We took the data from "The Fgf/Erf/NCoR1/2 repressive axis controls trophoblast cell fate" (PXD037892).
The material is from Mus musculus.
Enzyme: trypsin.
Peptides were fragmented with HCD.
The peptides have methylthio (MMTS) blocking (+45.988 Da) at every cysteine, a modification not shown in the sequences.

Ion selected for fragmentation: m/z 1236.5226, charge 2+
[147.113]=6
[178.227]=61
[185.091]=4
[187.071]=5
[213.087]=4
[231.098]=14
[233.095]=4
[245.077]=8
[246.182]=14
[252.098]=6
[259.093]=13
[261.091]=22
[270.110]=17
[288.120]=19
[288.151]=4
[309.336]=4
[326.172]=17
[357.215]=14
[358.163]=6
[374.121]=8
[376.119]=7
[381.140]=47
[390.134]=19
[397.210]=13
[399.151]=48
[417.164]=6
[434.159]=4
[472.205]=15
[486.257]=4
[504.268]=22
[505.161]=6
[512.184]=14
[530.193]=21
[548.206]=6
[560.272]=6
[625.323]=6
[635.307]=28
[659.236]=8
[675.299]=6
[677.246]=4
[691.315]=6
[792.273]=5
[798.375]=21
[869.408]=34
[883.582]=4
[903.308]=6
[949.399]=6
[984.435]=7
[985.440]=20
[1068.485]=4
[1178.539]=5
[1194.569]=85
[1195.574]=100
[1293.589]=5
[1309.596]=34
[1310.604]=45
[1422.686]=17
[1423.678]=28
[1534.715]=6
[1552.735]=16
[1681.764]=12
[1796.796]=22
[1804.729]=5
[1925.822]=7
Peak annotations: 147.113 -> y_1, 185.091 -> DP-CO internal, 187.071 -> b_2, 213.087 -> DP internal, 231.098 -> TE internal, 233.095 -> EM-CO internal, 245.077 -> ED internal, 246.182 -> y_2, 259.093 -> EE internal, 261.091 -> EM internal, 270.110 -> b_3-H2O, 288.120 -> b_3, 326.172 -> LDP internal, 357.215 -> y_3-H2O, 358.163 -> ELD internal, 374.121 -> EDE internal, 376.119 -> MED internal, 390.134 -> EME internal, 397.210 -> PLDA internal, 399.151 -> b_4-H2O, 417.164 -> b_4, 486.257 -> y_4-H2O, 504.268 -> y_4, 505.161 -> EMED internal, 530.193 -> b_5-H2O, 548.206 -> b_5, 560.272 -> PLDAY internal, 635.307 -> y_5, 659.236 -> b_6-H2O, 677.246 -> b_6, 691.315 -> PLDAYM internal, 792.273 -> b_7, 798.375 -> y_6, 869.408 -> y_7, 903.308 -> b_8-H2O, 984.435 -> y_8, 1194.569 -> y_10, 1195.574 -> y_10 13C, 1309.596 -> y_11, 1310.604 -> y_11 13C, 1422.686 -> y_12, 1423.678 -> y_12 13C, 1534.715 -> y_13-NH3
Match: EGTEMEDEELDPLDAYMEEVK
How sure: very high, 99%
Mods: none
Formula: C103H158N22O44S2
Matched intensity: 74%
Bond coverage: 16 of 20
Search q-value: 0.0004
Protein: Probable ATP-dependent RNA helicase DDX46 (Ddx46, Q569Z5)
Residues: 216-236
Order not fixed by the main ion series: E1-G2, P12-L13